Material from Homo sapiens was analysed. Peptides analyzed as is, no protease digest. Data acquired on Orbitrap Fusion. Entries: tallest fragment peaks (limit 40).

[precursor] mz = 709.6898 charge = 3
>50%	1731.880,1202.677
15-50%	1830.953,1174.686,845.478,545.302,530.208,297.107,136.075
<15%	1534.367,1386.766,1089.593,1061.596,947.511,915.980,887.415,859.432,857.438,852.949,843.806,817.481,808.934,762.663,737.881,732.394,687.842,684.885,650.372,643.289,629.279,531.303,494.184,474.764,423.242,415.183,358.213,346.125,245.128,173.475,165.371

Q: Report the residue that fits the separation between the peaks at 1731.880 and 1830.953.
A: Gap 99.073: valine (V), residue mass 99.068.

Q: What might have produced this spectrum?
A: RKFHYLPFLPSTEDVYD (confidence 99%)

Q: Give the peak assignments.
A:
297.107  y2
732.394  b5
845.478  b6
423.242  b6^2
1089.593  b8
545.302  b8^2
1202.677  b9
650.372  b10^2
1386.766  b11
808.934  b13^2
1731.880  b14
1830.953  b15
915.980  b15^2
684.885  b11-H2O^2
857.438  b14-H2O^2
817.481  a6
1061.596  a8
1174.686  a9
245.128  int. PF
346.125  int. TED
358.213  int. LPF
415.183  int. PSTE
530.208  int. PSTED
629.279  int. PSTEDV
136.075  imm. Y

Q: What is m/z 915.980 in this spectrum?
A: m/z: 915.980 | Ion: b15^2 | Description: the first 15 residues (RKFHYLPFLPSTEDV), charge 2+